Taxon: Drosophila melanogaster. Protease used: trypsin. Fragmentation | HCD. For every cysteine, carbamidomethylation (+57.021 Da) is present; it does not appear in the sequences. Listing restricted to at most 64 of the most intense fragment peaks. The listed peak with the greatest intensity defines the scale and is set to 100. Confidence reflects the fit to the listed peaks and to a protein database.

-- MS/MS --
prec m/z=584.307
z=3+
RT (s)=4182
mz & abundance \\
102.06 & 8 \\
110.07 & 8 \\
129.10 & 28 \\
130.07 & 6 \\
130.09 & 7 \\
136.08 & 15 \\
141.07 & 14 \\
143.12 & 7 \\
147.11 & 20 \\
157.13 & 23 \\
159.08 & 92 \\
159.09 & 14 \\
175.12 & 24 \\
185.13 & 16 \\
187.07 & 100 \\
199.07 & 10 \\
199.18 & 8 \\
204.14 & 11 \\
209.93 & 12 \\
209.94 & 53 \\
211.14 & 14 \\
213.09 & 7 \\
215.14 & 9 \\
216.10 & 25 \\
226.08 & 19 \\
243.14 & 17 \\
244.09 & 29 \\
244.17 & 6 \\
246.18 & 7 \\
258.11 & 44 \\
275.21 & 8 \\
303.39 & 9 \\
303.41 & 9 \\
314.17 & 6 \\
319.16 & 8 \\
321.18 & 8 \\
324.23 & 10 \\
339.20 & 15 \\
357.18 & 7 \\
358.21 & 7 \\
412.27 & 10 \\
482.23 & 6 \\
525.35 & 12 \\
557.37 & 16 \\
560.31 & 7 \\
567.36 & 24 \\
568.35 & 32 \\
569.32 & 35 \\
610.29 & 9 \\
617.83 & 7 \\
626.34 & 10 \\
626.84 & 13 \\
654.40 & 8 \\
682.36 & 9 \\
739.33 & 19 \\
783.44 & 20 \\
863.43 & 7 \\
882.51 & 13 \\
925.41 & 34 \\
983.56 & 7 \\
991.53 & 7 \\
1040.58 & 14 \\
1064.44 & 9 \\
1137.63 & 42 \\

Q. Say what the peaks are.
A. imm. E at 102.06, imm. H at 110.07, y1-18 at 129.10, y1-17 at 130.09, y1 at 147.11, internal AL-28 at 157.13, a2 at 159.08, internal AL at 185.13, b2 at 187.07, internal LE-28 at 215.14, internal LE at 243.14, b3 at 258.11, y2 at 275.21, internal ALE at 314.17, internal LEN at 357.18, y3 at 412.27, b5-18 at 482.23, y4 at 525.35, y10-18^2+ at 560.31, y10^2+ at 569.32, y11-17^2+ at 617.83, y11^2+ at 626.34, y11^2+ 13C at 626.84, y5 at 654.40, y6 at 783.44, y7 at 882.51, y8 at 983.56, y9 at 1040.58, y10 at 1137.63

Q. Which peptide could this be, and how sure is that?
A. DAALENPGTVEELHKK
Estimated confidence: high, 99%
Likely interfering peptide: NEWEQYDGK/2 at m/z 584.75, with y2 at 204.14, b2 at 244.09, y3 at 319.16, y5 at 610.29, y6 at 739.33, y7 at 925.41